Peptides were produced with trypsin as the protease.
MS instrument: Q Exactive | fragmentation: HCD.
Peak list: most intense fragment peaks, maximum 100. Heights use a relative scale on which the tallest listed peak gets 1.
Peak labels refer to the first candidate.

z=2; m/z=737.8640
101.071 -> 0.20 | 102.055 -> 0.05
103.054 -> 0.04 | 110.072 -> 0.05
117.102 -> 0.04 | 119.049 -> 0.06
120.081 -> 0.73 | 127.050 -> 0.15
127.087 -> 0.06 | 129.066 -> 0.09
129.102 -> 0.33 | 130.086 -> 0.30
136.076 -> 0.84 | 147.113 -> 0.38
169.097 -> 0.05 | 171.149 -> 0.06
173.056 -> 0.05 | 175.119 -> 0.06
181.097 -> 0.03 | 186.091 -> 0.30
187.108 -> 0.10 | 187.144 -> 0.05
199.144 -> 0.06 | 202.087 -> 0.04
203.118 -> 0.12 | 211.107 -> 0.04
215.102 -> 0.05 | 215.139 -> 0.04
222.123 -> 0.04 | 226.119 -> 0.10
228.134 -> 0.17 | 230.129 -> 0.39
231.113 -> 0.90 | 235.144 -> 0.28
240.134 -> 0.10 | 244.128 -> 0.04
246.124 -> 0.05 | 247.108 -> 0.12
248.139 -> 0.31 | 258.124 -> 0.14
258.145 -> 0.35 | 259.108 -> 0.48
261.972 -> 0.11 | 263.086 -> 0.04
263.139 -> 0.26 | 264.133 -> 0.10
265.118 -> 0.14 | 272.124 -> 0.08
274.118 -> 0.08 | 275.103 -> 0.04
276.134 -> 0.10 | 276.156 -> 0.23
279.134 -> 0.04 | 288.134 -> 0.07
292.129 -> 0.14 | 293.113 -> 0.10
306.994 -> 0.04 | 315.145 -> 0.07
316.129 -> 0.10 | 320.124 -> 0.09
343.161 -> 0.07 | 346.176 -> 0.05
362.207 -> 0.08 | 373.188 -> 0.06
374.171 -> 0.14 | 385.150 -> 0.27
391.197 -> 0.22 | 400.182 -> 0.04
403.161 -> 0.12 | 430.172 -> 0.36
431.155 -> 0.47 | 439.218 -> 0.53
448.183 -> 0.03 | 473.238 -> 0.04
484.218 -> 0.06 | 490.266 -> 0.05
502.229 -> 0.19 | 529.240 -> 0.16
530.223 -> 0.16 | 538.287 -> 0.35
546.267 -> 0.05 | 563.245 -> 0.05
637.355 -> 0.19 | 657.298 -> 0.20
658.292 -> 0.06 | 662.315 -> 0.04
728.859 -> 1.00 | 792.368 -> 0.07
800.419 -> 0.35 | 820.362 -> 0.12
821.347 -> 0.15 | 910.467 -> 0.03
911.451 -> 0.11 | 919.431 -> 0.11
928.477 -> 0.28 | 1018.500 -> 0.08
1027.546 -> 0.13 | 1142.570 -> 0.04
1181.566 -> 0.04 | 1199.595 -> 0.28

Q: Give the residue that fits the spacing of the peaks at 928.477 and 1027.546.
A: The residue matching the gap of 99.069 is valine (V), residue mass 99.068.

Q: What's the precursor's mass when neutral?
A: 1473.713 Da [(m/z − 1.00728) × 2].

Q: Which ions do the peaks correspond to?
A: 147.113: y1, 276.156: y2, 439.218: y3, 538.287: y4, 637.355: y5, 800.419: y6, 928.477: y7, 1027.546: y8, 1142.570: y9, 276.134: b2, 448.183: b4, 129.102: y1-H2O, 130.086: y1-NH3, 258.145: y2-H2O, 910.467: y7-H2O, 911.451: y7-NH3, 258.124: b2-H2O, 259.108: b2-NH3, 315.145: b3-H2O, 316.129: b3-NH3, 430.172: b4-H2O, 431.155: b4-NH3, 529.240: b5-H2O, 530.223: b5-NH3, 657.298: b6-H2O, 820.362: b7-H2O, 821.347: b7-NH3, 919.431: b8-H2O, 1018.500: b9-H2O, 1181.566: b10-H2O, 101.071: a1, 248.139: a2, 728.859: prec-H2O++, 171.149: int VV-CO, 173.056: int GD, 187.108: int DV-CO, 199.144: int VV, 215.102: int DV, 228.134: int VQ, 235.144: int YV-CO, 263.139: int YV, 264.133: int QY-CO, 265.118: int YE-CO, 272.124: int GDV, 275.103: int YE-H2O, 292.129: int QY, 293.113: int YE, 320.124: int FGD, 343.161: int DVQ, 362.207: int YVV, 391.197: int VQY, 400.182: int GDVQ, 490.266: int VQYV, 102.055: Imm-E, 120.081: Imm-F, 136.076: Imm-Y

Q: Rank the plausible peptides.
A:
#1 QFGDVQYVVYEK (prob. 0.99)

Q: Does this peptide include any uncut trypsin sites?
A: There are none.

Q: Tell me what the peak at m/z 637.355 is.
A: The annotation at m/z 637.355 is y5, which stands for the last 5 residues (VVYEK), charge 1+.

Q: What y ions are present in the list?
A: y1, y2, y3, y4, y5, y6, y7, y8 and y9.